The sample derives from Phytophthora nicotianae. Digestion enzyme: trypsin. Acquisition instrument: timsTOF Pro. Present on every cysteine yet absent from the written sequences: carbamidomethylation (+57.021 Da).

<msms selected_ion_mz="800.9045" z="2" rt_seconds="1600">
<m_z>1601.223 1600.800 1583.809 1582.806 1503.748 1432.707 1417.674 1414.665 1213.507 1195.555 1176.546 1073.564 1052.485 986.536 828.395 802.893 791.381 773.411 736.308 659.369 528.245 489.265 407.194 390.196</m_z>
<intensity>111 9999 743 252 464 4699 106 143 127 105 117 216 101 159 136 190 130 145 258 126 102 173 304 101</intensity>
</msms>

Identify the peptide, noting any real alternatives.
PAPDFSNVNAVVNEK - 99%

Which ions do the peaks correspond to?
390.196: y3 | 489.265: y4 | 659.369: y6 | 773.411: y7 | 986.536: y9 | 1073.564: y10 | 1432.707: y13 | 1503.748: y14 | 528.245: b5 | 828.395: b8 | 1600.800: precursor

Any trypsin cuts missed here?
None.

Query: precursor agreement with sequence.
m/z calculated: 800.9019. Resulting error: +3.2 ppm.

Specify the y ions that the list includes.
y3, y4, y6, y7, y9, y10, y13 and y14.